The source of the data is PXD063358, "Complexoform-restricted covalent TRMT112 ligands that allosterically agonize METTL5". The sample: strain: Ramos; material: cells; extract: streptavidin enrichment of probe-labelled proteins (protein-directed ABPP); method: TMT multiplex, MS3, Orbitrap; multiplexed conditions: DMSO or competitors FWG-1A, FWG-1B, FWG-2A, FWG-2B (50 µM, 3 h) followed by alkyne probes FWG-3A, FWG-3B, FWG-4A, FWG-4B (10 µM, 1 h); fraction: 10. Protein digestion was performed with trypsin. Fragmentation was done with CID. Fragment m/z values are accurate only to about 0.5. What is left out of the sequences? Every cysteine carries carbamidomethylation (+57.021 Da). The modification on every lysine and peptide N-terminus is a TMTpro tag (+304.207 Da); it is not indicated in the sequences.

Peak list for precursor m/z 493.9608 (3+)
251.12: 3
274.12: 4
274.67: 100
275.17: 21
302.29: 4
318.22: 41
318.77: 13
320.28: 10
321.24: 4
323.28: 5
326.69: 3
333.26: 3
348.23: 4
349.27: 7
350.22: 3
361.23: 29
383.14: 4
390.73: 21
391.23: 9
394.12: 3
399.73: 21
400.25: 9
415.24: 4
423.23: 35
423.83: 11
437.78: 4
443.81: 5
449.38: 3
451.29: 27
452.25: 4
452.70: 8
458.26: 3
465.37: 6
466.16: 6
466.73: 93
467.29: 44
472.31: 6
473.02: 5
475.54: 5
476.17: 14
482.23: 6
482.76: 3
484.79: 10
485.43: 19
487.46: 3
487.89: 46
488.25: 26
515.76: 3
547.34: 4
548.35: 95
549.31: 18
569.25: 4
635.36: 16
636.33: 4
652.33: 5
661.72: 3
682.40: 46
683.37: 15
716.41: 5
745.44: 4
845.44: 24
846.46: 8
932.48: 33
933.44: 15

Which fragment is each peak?
451.29 y1
548.35 y2
274.67 y2^2
635.36 y3
318.22 y3^2
399.73 y4^2
569.25 b2
682.40 b3
845.44 b4
423.23 b4^2
932.48 b5
466.73 b5^2
390.73 y4-H2O^2
487.89 p-H2O^3
452.25 y1 13C
549.31 y2 13C
636.33 y3 13C
683.37 b3 13C
846.46 b4 13C
933.44 b5 13C

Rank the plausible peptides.
1) YTIYSPK, probability 0.98

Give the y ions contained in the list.
y1, y2, y3 and y4.

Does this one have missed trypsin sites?
Zero missed sites.

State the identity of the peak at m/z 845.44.
The annotation at m/z 845.44 is b4, which stands for the first 4 residues (YTIY), charge 1+.

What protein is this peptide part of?
Leucine--tRNA ligase, cytoplasmic (LARS1, Q9P2J5), residues 237 to 243.